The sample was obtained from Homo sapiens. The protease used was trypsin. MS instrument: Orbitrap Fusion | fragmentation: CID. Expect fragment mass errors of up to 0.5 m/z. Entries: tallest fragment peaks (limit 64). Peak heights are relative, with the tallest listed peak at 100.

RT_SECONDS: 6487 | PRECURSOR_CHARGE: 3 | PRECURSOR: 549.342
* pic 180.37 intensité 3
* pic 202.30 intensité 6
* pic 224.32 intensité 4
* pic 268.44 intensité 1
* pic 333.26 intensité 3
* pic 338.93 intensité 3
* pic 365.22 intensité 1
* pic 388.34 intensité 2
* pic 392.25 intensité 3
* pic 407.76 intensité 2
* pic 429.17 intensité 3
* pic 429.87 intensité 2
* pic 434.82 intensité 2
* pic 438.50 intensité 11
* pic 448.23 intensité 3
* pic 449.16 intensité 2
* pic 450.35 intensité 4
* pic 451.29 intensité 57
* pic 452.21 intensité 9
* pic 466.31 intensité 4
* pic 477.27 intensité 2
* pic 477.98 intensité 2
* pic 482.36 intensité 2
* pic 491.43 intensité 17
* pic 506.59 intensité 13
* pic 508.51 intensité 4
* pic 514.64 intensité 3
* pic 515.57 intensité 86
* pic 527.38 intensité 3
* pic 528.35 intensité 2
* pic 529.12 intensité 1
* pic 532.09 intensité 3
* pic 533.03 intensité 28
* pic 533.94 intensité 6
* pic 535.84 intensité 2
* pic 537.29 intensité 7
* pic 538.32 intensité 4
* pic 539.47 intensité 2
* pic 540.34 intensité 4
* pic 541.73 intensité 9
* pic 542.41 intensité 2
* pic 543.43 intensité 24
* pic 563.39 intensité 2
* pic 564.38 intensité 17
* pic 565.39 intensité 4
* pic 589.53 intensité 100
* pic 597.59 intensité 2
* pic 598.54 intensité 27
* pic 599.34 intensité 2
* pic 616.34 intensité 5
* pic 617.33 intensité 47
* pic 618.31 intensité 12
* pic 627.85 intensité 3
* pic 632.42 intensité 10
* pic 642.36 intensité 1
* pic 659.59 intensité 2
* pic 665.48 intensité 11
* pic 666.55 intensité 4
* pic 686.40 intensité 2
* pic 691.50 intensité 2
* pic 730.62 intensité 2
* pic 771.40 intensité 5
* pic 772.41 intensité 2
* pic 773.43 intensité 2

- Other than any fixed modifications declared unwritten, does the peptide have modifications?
  Yes. Modification(s): a TMTpro tag on the N-terminus and a TMTpro tag on K11.

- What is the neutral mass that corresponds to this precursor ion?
  Evaluating 3 × (m/z − 1.00728) gives 1645.004 Da.

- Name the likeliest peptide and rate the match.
  (tmtpro)-SPGAPGPLTLK(tmtpro) (confidence 0.99)

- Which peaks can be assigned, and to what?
  451.29,y1
564.38,y2
665.48,y3
333.26,y3(2+)
438.50,y5(2+)
515.57,y7(2+)
627.85,y10(2+)
392.25,b1
617.33,b4
771.40,b6
434.82,b7(2+)
491.43,b8(2+)
598.54,b10(2+)
533.03,b9-H2O(2+)
589.53,b10-H2O(2+)
541.73,b9(2+) or y8-H2O(2+)
543.43,precursor-H2O(3+)
452.21,y1+i
565.39,y2+i
618.31,b4+i
666.55,y3+i
772.41,b6+i

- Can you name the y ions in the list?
  y1, y2, y3, y5, y7 and y10.